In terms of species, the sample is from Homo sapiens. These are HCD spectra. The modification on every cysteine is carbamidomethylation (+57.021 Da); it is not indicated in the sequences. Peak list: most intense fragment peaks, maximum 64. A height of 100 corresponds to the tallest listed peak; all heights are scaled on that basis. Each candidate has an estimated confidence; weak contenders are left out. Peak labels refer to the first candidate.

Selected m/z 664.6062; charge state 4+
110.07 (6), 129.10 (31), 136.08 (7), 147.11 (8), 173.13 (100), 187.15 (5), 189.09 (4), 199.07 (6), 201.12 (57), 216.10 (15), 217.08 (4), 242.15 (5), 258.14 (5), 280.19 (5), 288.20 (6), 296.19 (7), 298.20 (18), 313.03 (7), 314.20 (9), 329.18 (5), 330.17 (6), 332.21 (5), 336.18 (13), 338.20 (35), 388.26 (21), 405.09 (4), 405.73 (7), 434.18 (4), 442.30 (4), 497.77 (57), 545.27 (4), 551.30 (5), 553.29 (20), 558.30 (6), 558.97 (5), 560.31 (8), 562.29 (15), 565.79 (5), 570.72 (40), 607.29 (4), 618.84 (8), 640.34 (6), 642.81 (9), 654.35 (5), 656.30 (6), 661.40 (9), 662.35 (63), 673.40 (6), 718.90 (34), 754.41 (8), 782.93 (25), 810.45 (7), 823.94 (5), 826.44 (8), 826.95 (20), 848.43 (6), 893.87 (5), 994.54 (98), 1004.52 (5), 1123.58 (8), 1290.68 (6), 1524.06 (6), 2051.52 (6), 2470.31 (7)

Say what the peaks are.
147.11 -> y1 +K; 388.26 -> y3 +LQ; 560.31 -> y5 +GD; 673.40 -> y6 +I; 810.45 -> y7 +H; 405.73 -> y7++; 994.54 -> y9 +PS; 497.77 -> y9++; 1123.58 -> y10 +E; 562.29 -> y10++; 618.84 -> y11++ +L; 662.35 -> y12++ +S; 718.90 -> y13++ +L; 754.41 -> y14++ +A; 782.93 -> y15++ +G; 826.44 -> y16++ +S; 551.30 -> y16+++; 201.12 -> b2 +SI; 314.20 -> b3 +L; 442.30 -> b4 +K; 1004.52 -> b10; 129.10 -> y1-H2O; 258.14 -> y2-NH3; 553.29 -> y10-H2O++; 565.79 -> b12-H2O++; 173.13 -> a2; 189.09 -> internal TS; 199.07 -> internal SE-H2O; 216.10 -> internal SGA; 217.08 -> internal SE; 242.15 -> internal LQ; 329.18 -> internal SGAL; 330.17 -> internal SLE; 607.29 -> internal PSHIGD; 110.07 -> H immonium

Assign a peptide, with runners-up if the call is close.
SILKSGTTSESGALSLEPSHIGDLQK
Probability: 99%
Other possibilities: none close

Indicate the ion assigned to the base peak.
What appears at m/z 173.13 is a2, namely the first 2 residues (SI), charge 1+, minus CO.

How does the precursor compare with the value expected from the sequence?
Calculation gives m/z 664.6013, hence an error of +7.3 ppm.